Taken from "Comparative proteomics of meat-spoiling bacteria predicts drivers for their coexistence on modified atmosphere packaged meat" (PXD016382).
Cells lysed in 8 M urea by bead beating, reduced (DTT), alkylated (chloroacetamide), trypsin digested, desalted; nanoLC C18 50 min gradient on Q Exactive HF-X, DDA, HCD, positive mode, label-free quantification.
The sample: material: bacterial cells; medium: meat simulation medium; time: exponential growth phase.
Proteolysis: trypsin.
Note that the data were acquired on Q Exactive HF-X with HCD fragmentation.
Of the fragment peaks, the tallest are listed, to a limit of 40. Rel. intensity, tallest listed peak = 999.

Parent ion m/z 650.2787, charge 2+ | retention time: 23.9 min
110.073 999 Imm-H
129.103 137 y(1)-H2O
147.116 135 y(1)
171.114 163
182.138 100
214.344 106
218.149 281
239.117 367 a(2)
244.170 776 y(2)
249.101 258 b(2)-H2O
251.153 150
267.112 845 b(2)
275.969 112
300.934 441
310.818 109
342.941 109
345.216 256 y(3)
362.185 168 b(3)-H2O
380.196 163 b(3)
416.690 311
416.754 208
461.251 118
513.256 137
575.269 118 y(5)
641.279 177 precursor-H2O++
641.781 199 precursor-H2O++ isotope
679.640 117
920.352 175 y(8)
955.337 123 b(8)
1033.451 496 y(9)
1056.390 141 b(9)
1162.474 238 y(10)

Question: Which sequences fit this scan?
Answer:
#1 HEIDDDDDTPK | almost certain, 99%

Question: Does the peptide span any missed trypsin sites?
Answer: No missed sites.

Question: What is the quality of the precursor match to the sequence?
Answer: Calculation gives m/z 650.2704, hence an error of +12.8 ppm.

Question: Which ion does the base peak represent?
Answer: The ion observed at m/z 110.073 is Imm-H. It represents the immonium ion of histidine.